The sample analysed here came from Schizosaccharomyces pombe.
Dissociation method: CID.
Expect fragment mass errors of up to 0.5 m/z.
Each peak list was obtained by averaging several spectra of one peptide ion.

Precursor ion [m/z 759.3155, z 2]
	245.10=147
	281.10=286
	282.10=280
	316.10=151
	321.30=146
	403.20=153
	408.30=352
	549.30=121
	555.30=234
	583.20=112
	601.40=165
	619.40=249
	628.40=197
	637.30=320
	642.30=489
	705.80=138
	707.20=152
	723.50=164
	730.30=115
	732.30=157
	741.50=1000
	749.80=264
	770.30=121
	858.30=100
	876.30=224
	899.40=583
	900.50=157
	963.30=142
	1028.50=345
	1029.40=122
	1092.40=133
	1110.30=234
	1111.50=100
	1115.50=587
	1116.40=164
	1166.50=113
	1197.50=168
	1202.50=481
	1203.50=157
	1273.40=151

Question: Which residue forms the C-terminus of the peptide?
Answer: K, that is, lysine.

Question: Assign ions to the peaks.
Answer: y3 (321.30), y4 (408.30), y5 (555.30), y6 (642.30), y7 (770.30), y8 (899.40), y9 (1028.50), y10 (1115.50), y11 (1202.50), y12^2+ (637.30), b2 (245.10), b3 (316.10), b4 (403.20), b8 (876.30), b9 (963.30), b10 (1110.30), b11 (1197.50), y10-H2O^2+ (549.30), y12-H2O^2+ (628.40), b7-H2O (730.30), b8-H2O (858.30), b10-H2O (1092.40), y8 M+1 (900.50), y9 M+1 (1029.40), b10 M+1 (1111.50), y10 M+1 (1116.40), y11 M+1 (1203.50)

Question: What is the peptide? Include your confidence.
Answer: DEASSEEQSFSSSK 0.99